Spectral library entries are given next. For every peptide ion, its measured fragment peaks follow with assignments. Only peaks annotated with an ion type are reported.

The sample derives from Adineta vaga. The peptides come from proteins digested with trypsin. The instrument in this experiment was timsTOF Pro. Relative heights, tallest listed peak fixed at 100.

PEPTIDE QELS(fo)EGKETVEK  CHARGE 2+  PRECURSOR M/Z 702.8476
258.110 (7.8) "b2"
258.147 (2.6) "y2-H2O"
276.156 (4.3) "y2"
371.195 (2.0) "b3"
451.240 (2.7) "y8-H2O²⁺"
468.210 (6.4) "b4-H2O"
469.193 (5.6) "b4-NH3"
476.271 (4.8) "y4"
574.295 (7.1) "y10²⁺"
605.314 (4.1) "y5"
630.308 (3.2) "y11-NH3²⁺"
638.820 (4.0) "y11²⁺"
693.842 (51.3) "precursor-H2O²⁺"
694.336 (100.0) "precursor-NH3²⁺"
733.408 (3.9) "y6"
790.431 (14.8) "y7"
901.465 (2.6) "y8-H2O"
912.394 (3.1) "b8-NH3"
919.471 (8.7) "y8"
1016.489 (3.4) "y9-H2O"
1034.502 (11.6) "y9"
1112.513 (4.0) "b10-NH3"
1147.583 (9.9) "y10"
Estimated probability: 0.90